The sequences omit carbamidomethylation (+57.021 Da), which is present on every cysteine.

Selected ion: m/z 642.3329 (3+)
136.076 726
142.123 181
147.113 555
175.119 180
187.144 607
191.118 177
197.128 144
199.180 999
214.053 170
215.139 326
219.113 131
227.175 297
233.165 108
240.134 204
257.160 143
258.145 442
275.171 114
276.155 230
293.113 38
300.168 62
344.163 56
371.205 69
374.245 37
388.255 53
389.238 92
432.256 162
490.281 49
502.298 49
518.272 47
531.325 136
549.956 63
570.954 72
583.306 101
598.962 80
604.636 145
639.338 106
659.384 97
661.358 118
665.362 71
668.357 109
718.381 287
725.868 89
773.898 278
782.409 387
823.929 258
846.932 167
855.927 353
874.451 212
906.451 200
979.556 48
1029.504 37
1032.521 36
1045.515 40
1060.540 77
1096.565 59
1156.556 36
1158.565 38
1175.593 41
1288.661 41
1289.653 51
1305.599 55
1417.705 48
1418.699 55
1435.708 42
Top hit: ITM(ox)QNLNDRLASYLEK (0.50); or LTM(ox)QNLNDRLASYLEK (0.50)
Mass alone cannot separate the I and L versions.
Precursor neutral mass: 1923.977 Da
Matched peaks (first sequence):
136.076  imm(Y)
147.113  y1
187.144  a2
197.128  b2-H2O
215.139  b2
258.145  y2-H2O
276.155  y2
344.163  b3-H2O
389.238  y3
490.281  y8^2+
570.954  y14^3+
604.636  y15^3+
639.338  y5
661.358  y11^2+
718.381  y12^2+
773.898  y13-NH3^2+
782.409  y13^2+
823.929  y14-CH4SO^2+
855.927  y14^2+
874.451  y15-CH4SO^2+
906.451  y15^2+
979.556  y8

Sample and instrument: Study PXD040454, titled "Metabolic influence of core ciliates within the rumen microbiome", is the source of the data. Species: Capra hircus. Experimental condition: material: rumen fluid. The proteins were cleaved with trypsin. The spectra were recorded on Q Exactive HF.